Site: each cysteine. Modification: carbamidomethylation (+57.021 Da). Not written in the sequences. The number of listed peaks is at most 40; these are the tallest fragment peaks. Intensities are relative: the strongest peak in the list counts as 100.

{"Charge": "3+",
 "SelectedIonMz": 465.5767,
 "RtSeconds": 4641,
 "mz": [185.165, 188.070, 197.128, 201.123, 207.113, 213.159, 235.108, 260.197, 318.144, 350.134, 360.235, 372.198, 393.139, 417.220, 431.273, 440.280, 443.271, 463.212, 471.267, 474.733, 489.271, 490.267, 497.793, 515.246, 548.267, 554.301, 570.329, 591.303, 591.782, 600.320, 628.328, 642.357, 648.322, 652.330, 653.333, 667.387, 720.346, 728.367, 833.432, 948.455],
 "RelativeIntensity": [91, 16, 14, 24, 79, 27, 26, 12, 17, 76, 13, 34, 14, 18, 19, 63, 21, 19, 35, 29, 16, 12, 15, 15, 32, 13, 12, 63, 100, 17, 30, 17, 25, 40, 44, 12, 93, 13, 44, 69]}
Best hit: VLSFDIECAGRK
Confidence: very strong, 99%
Alternatives: none in contention
Modified residues: only the fixed ones | Calculated mass: 1393.7024 Da | Explained intensity: 62% | Backbone bonds with an ion: 9 of 11 | Protein match: DNA polymerase delta catalytic subunit (POLD1, P28340) | Taxon: Homo sapiens | Neutral mass: 1393.708 Da | Order not fixed by the main ion series: G10-K12
Peak labels: [(185.165, "a2"), (201.123, "int LS"), (207.113, "int SF-CO"), (213.159, "b2"), (235.108, "int SF"), (350.134, "int SFD"), (360.235, "y3"), (417.220, "y7++"), (431.273, "y4"), (474.733, "y8++"), (548.267, "y9++"), (591.303, "y5"), (591.782, "y10++"), (648.322, "y11++"), (720.346, "y6"), (833.432, "y7"), (948.455, "y8")]

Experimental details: Sample organism: Homo sapiens. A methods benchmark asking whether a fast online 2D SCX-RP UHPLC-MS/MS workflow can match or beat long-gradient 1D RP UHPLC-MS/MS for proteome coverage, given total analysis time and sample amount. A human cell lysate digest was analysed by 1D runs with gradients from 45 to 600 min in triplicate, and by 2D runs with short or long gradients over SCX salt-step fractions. Conditions of this sample: run type: fraction series; material: cell lysate tryptic digest; method: 2D SCX-RP UHPLC-MS/MS, long gradients; fraction: SCX 50 mM salt step. Peptides were generated by digestion with trypsin. Fragmentation was carried out by HCD.